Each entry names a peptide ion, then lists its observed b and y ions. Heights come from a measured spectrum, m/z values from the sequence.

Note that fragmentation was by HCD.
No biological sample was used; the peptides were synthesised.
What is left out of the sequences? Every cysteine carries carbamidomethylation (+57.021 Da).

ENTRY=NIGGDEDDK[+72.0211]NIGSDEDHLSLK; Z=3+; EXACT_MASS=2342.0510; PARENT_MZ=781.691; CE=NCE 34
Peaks
1) {147.113, 17} = y1
2) {228.134, 35} = b2
3) {260.197, 6} = y2
4) {285.156, 5} = b3
5) {342.177, 2} = b4
6) {347.229, 24} = y3
7) {457.204, 2} = b5
8) {460.313, 12} = y4
9) {478.738, 1} = y8++
10) {508.712, 1} = b9++
11) {522.254, 1} = y9++
12) {550.765, 6} = y10++
13) {586.247, 1} = b6
14) {597.372, 25} = y5
15) {607.307, 2} = y11++
16) {712.399, 9} = y6
17) {764.386, 4} = y13++
18) {816.301, 4} = b8
19) {821.900, 2} = y14++
20) {841.441, 7} = y7
21) {879.413, 3} = y15++
22) {943.934, 2} = y16++
23) {956.468, 12} = y8
24) {1016.417, 22} = b9
25) {1029.958, 2} = y18++
26) {1043.500, 18} = y9
27) {1058.469, 11} = y19++
28) {1100.522, 100} = y10
29) {1130.460, 2} = b10
30) {1213.606, 24} = y11
31) {1327.649, 23} = y12
32) {1527.765, 5} = y13
33) {1642.792, 2} = y14

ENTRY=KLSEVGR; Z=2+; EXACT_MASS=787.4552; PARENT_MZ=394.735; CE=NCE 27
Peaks
1) {175.119, 7} = y1
2) {232.140, 2} = y2
3) {242.186, 6} = b2
4) {331.209, 10} = y3
5) {460.251, 6} = y4
6) {547.283, 100} = y5
7) {660.367, 71} = y6

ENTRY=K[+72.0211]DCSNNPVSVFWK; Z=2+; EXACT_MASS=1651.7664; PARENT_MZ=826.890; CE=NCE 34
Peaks
1) {147.113, 50} = y1
2) {316.150, 74} = b2
3) {333.192, 86} = y2
4) {480.261, 92} = y3
5) {579.329, 31} = y4
6) {666.361, 65} = y5
7) {726.832, 3} = y12++
8) {765.429, 5} = y6
9) {862.482, 100} = y7
10) {976.525, 18} = y8
11) {1090.568, 16} = y9
12) {1177.600, 23} = y10
13) {1506.668, 5} = b12

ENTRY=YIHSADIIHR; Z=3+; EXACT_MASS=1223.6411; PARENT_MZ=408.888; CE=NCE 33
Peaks
1) {156.593, 12} = y2++
2) {175.119, 84} = y1
3) {213.135, 10} = y3++
4) {269.677, 6} = y4++
5) {277.155, 2} = b2
6) {312.178, 100} = y2
7) {327.190, 2} = y5++
8) {362.709, 2} = y6++
9) {406.225, 2} = y7++
10) {414.214, 23} = b3
11) {425.262, 74} = y3
12) {474.754, 21} = y8++
13) {501.246, 4} = b4
14) {538.346, 34} = y4
15) {653.373, 17} = y5
16) {687.310, 36} = b6
17) {724.410, 21} = y6
18) {800.394, 3} = b7
19) {811.442, 55} = y7

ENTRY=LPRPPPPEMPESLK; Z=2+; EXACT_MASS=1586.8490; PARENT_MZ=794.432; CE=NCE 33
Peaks
1) {147.113, 30} = y1
2) {211.144, 2} = b2
3) {260.197, 18} = y2
4) {347.229, 33} = y3
5) {367.245, 45} = b3
6) {378.232, 2} = b7++
7) {442.753, 13} = b8++
8) {464.298, 3} = b4
9) {476.271, 3} = y4
10) {508.273, 10} = b9++
11) {514.260, 3} = y9++
12) {556.800, 5} = b10++
13) {561.351, 2} = b5
14) {562.786, 2} = y10++
15) {573.324, 52} = y5
16) {611.313, 10} = y11++
17) {621.321, 9} = b11++
18) {658.404, 5} = b6
19) {664.837, 10} = b12++
20) {689.363, 10} = y12++
21) {704.365, 16} = y6
22) {721.379, 4} = b13++
23) {737.890, 16} = y13++
24) {884.499, 71} = b8
25) {930.460, 6} = y8
26) {1015.539, 100} = b9
27) {1027.513, 19} = y9
28) {1124.566, 12} = y10
29) {1221.618, 49} = y11
30) {1241.635, 31} = b11
31) {1328.667, 18} = b12
32) {1377.719, 4} = y12
33) {1441.751, 15} = b13
34) {1474.772, 1} = y13

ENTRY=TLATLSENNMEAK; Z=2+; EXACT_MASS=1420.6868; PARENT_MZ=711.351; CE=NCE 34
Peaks
1) {147.113, 19} = y1
2) {215.139, 100} = b2
3) {218.150, 18} = y2
4) {286.176, 28} = b3
5) {347.193, 9} = y3
6) {387.224, 15} = b4
7) {461.700, 2} = y8++
8) {478.233, 10} = y4
9) {500.308, 3} = b5
10) {518.242, 2} = y9++
11) {592.276, 8} = y5
12) {706.319, 21} = y6
13) {835.361, 20} = y7
14) {922.393, 100} = y8
15) {1035.478, 46} = y9
16) {1136.525, 39} = y10
17) {1207.562, 59} = y11

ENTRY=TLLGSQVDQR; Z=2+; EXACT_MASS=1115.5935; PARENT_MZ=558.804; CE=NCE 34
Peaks
1) {175.119, 22} = y1
2) {215.139, 65} = b2
3) {303.178, 54} = y2
4) {323.169, 1} = y5++
5) {328.223, 2} = b3
6) {366.685, 2} = y6++
7) {385.245, 1} = b4
8) {418.204, 9} = y3
9) {451.738, 3} = y8++
10) {472.277, 1} = b5
11) {517.273, 15} = y4
12) {645.331, 8} = y5
13) {732.363, 20} = y6
14) {789.385, 100} = y7
15) {902.469, 91} = y8
16) {1015.553, 1} = y9